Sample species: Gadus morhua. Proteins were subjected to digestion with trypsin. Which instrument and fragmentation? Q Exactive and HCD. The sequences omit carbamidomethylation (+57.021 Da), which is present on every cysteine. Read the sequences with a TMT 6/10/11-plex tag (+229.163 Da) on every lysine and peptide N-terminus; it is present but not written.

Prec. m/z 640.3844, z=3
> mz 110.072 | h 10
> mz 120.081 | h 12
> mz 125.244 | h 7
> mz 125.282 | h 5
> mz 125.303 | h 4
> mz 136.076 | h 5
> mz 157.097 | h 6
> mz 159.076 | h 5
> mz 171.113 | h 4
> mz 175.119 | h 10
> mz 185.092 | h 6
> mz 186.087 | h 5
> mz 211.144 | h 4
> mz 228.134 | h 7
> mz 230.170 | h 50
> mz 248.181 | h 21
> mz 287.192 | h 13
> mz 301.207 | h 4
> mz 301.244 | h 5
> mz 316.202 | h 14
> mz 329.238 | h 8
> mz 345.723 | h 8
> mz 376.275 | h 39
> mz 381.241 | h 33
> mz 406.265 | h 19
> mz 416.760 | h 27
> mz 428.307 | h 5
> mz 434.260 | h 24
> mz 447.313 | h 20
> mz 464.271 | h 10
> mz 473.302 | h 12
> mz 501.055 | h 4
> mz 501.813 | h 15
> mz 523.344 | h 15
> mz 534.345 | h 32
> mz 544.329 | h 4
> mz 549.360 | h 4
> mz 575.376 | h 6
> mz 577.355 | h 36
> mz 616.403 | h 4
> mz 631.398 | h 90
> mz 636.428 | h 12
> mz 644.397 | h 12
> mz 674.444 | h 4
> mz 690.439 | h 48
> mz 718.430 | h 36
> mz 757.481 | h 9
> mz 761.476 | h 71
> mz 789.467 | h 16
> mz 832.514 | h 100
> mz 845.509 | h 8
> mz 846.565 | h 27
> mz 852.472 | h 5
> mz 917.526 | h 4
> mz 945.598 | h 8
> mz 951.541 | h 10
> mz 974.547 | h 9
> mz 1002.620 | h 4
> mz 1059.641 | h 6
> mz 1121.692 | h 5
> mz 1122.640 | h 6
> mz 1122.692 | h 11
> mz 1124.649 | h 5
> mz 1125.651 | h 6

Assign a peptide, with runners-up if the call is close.
AYLLAALGGAASPSAK (99%)

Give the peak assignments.
832.514,b6
631.398,y4
761.476,b5
230.170,tag ion
690.439,b4
376.275,y1
718.430,y5
577.355,b3
534.345,y3
447.313,y2
789.467,y6
316.202,y4(2+)
464.271,b2
974.547,y9
945.598,b7
228.134,int. LGG
1059.641,b9
157.097,int. SP-CO
185.092,int. SP
159.076,int. AS
136.076,immonium Y
186.087,int. GGA
171.113,int. LG
301.207,b1
917.526,y8
1002.620,b8
549.360,a3

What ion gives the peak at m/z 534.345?
Ion: y3. m/z: 534.345. Corresponds to the last 3 residues (SAK), charge 1+.